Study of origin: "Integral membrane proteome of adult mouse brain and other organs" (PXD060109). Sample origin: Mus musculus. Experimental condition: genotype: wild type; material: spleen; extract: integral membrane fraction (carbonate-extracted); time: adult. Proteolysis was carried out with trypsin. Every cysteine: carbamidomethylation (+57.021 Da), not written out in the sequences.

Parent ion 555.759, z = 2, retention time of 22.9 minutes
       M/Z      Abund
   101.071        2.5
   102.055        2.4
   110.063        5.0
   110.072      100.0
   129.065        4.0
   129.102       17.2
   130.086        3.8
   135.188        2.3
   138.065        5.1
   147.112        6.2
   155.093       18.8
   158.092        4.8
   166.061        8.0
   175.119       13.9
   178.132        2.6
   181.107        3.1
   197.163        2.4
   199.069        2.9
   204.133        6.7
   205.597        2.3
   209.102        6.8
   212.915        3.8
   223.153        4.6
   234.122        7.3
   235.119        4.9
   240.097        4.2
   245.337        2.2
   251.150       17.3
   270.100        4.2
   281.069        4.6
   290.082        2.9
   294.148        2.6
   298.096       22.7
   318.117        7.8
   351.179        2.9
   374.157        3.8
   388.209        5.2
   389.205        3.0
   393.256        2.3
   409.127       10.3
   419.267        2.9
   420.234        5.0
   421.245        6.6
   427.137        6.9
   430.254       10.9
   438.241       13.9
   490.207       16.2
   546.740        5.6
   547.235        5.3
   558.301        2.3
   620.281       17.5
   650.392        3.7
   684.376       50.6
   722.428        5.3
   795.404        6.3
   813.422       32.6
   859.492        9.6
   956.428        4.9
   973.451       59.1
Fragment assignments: {"y1 +R": 175.119, "y6": 684.376, "y7 +E": 813.422, "y8 +C": 973.451, "b2 +HC": 298.096, "b3 +E": 427.137, "y1-NH3": 158.092, "y7-H2O": 795.404, "y8-NH3": 956.428, "b3-H2O": 409.127, "a2": 270.100, "internal CE": 290.082, "Imm-Q": 101.071, "Imm-E": 102.055, "Imm-H": 110.072}
Candidate: HCEPNQGLR
Match confidence: very strong, 98%
Theoretical neutral mass: 1109.5036 Da | Backbone bonds with an ion: 4 of 8 | From protein: Tumor necrosis factor receptor superfamily member 5 (Cd40, P27512) | Measured neutral mass: 1109.503 Da | Stretches of unproven order: P4-L8